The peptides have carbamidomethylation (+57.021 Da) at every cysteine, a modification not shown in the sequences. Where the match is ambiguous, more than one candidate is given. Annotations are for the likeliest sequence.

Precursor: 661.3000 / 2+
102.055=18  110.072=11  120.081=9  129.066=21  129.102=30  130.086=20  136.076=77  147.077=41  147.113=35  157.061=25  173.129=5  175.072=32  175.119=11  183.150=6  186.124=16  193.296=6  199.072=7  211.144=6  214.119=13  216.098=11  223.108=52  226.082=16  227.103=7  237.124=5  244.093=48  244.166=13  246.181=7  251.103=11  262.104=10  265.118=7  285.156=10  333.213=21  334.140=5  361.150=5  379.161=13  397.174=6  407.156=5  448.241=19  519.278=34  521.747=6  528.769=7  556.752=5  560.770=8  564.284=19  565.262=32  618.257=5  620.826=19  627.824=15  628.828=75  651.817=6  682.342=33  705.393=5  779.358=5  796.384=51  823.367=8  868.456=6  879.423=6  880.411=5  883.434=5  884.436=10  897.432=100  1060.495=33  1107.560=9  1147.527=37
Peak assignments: 147.11 [y1+ +K], 246.18 [y2+ +V], 333.21 [y3+ +S], 448.24 [y4+ +D], 519.28 [y5+ +A], 682.34 [y6+ +Y], 796.38 [y7+ +N], 897.43 [y8+ +T], 1060.50 [y9+ +Y], 1147.53 [y10+ +S], 175.07 [b2+ +SS], 262.10 [b3+ +S], 129.10 [y1-H2O+], 130.09 [y1-NH3+], 779.36 [y7-NH3+], 879.42 [y8-H2O+], 880.41 [y8-NH3+], 521.75 [y9-H2O++], 565.26 [y10-H2O++], 157.06 [b2-H2O+], 244.09 [b3-H2O+], 407.16 [b4-H2O+], 147.08 [a2+], 216.10 [internal-TN], 223.11 [internal-SY-CO], 237.12 [internal-YT-CO], 251.10 [internal-SY], 265.12 [internal-YT], 361.15 [internal-YTN-H2O], 379.16 [internal-YTN], 136.08 [imm(Y)]
Suggested sequence: SSSYTNYADSVK (0.99)
Elemental formula: C56H84N14O23
Calculated monoisotopic mass: 1320.5834 Da
Intensity explained: 68%
Cleavages seen: 10 of 11
From protein: Immunoglobulin heavy variable 3-11 (IGHV3-11, P01762)
Protein positions: 73-84
Taxon: Homo sapiens
Precursor neutral mass: 1320.585 Da

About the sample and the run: Biological source: Homo sapiens. Sample conditions: material: blood plasma; clinical group: obesity; extract: undepleted plasma digest. Peptide fragmentation: HCD.